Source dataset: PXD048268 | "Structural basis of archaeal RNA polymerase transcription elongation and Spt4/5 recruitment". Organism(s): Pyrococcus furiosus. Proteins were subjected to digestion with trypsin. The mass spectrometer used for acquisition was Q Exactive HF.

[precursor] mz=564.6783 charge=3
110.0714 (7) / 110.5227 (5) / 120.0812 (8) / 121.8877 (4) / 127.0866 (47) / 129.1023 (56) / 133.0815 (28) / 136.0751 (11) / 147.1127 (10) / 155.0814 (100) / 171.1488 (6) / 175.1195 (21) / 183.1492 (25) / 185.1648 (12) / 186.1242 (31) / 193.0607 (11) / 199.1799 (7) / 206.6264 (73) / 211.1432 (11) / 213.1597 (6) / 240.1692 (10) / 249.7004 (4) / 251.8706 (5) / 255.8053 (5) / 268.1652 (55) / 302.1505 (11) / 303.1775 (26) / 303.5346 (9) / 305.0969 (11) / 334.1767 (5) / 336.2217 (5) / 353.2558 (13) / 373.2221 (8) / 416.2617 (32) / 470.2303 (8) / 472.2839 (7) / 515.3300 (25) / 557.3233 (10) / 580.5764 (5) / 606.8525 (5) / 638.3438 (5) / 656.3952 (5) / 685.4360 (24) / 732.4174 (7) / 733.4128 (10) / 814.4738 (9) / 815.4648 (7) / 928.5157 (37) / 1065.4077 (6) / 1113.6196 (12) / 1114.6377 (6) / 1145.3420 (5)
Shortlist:
* GPLIVVGKNEGIVLGAR 99%
Modifications: none; Molecular formula: C76H134N22O21; Precursor error: +2.2 ppm; Explained intensity: 56%; Bond coverage: 12 of 16; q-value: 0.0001; Protein match: Large ribosomal subunit protein uL4 (rpl4, Q8TZZ9); Residues: 196-212; Taxon: Pyrococcus furiosus; Measured neutral mass: 1691.013 Da; Order taken from the database: G1-P2, G7-K8, G11-I12, G15-A16
Assigned peaks: 155.0814 = b2, 268.1652 = b3, 127.0866 = a2, 928.5157 = y9, 416.2617 = y4, 186.1242 = int GK, 303.1775 = y3, 183.1492 = int PL-CO, 515.3300 = y5, 685.4360 = y7, 175.1195 = y1, 185.1648 = int IV-CO, 211.1432 = int PL, 557.3233 = y11++, 240.1692 = a3, 814.4738 = y8, 213.1597 = int IV, 606.8525 = y12++, 656.3952 = y13++